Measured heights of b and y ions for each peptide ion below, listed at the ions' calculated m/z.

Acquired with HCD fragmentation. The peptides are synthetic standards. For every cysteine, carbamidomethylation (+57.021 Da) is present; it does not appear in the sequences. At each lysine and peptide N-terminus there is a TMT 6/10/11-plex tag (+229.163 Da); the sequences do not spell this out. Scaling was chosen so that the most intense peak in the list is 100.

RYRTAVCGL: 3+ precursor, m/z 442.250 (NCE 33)
132.102 58 y1
189.123 49 y2
193.639 4 b1^2
349.154 18 y3
353.222 5 b3^2
386.271 2 b1
403.745 4 b4^2
439.264 36 b5^2
488.798 54 b6^2
568.813 24 b7^2
597.324 100 b8^2
939.472 1 y8
976.589 1 b6

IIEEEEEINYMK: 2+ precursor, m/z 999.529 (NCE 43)
343.254 100 b1
376.276 42 y1
456.338 38 b2
507.316 24 y2
585.381 34 b3
670.380 14 y3
714.424 23 b4
784.422 13 y4
843.466 22 b5
897.507 6 y5
972.509 22 b6
1026.549 2 y6
1101.551 24 b7
1155.592 2 y7
1214.635 5 b8
1284.634 1 y8
1328.678 5 b9
1413.677 1 y9

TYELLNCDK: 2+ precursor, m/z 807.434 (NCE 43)
331.218 49 b1
376.276 65 y1
491.303 11 y2
494.281 28 b2
623.324 100 b3
651.333 16 y3
736.408 37 b4
765.376 17 y4
849.492 13 b5
878.460 10 y5
963.535 5 b6
991.544 6 y6
1120.587 3 y7
1238.592 3 b8
1283.650 3 y8

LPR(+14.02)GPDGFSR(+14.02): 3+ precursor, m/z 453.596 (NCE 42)
189.135 45 y1
276.167 8 y2
305.716 9 b3^2
334.226 2 b4^2
343.254 100 b1
346.672 7 y6^2
375.182 1 y7^2
423.235 4 y3
440.266 33 b6^2
468.777 11 b7^2
480.257 79 y4
508.767 11 y9^2
542.311 2 b8^2
595.283 27 y5
692.336 10 y6
749.358 24 y7

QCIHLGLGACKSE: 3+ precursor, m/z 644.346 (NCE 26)
235.092 1 y2
358.229 1 b1
376.694 2 y4^2
384.705 100 b4^2
412.213 2 y5^2
440.723 3 y6^2
441.247 56 b5^2
469.758 72 b6^2
497.265 3 y7^2
518.259 2 b2
525.776 8 y8^2
526.300 77 b7^2
554.810 41 b8^2
582.318 26 y9^2
590.329 41 b9^2
592.350 14 y3
631.344 19 b3
650.848 10 y10^2
670.344 11 b10^2
752.381 27 y4
768.402 23 b4
823.418 14 y5
880.440 51 y6
938.508 2 b6
993.524 10 y7
1050.545 34 y8
1163.629 8 y9

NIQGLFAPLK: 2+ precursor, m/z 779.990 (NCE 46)
344.213 100 b1
376.276 70 y1
457.297 28 b2
489.360 8 y2
585.356 28 b3
586.413 38 y3
642.377 45 b4
657.450 12 y4
755.461 23 b5
804.518 3 y5
902.530 11 b6
973.567 3 b7

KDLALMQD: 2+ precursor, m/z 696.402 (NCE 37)
134.045 4 y1
262.103 8 y2
393.144 3 y3
443.792 100 b4^2
500.334 68 b5^2
565.854 22 b6^2
587.428 6 b1
629.883 9 b7^2
702.455 19 b2
815.539 12 b3
886.576 24 b4
999.660 11 b5
1130.701 4 b6

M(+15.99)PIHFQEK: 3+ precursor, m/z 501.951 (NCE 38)
317.192 8 y3^2
362.704 51 b4^2
376.276 73 y1
377.206 42 b1
390.726 8 y4^2
436.239 6 b5^2
459.256 40 y5^2
474.258 5 b2
500.268 5 b6^2
505.318 100 y2
564.324 15 y7^2
587.342 47 b3
633.377 88 y3
724.401 9 b4
780.445 65 y4
917.504 9 y5
1127.641 1 y7

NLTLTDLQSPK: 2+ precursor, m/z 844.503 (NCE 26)
344.213 31 b1
376.276 12 y1
457.297 38 b2
473.328 100 y2
558.345 31 b3
560.361 50 y3
671.429 31 b4
688.419 19 y4
772.477 19 b5
801.503 62 y5
887.504 75 b6
916.530 19 y6
1000.588 25 b7
1017.578 31 y7
1128.646 31 b8
1130.662 19 y8
1215.678 38 b9
1231.710 25 y9
1344.794 12 y10

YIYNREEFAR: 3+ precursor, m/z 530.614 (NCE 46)
175.119 69 y1
246.156 12 y2
393.224 100 y3
404.209 2 y6^2
461.230 1 y7^2
470.266 6 b5^2
506.318 52 b2
522.267 20 y4
534.787 6 b6^2
542.762 3 y8^2
599.304 15 y9^2
651.310 16 y5
669.381 12 b3
672.843 1 b8^2
708.361 1 b9^2
783.424 8 b4

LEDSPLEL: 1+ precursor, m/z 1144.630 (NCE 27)
343.254 12 b1
471.281 6 y4
472.297 18 b2
558.313 2 y5
587.324 100 b3
673.340 1 y6
674.356 62 b4
771.409 3 b5
884.493 21 b6
1013.535 53 b7

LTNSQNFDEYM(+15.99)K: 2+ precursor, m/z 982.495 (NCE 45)
343.254 100 b1
376.276 51 y1
444.302 49 b2
558.345 48 b3
645.377 30 b4
773.435 24 b5
887.478 21 b6
1034.547 4 b7
1149.574 18 b8
1278.616 4 b9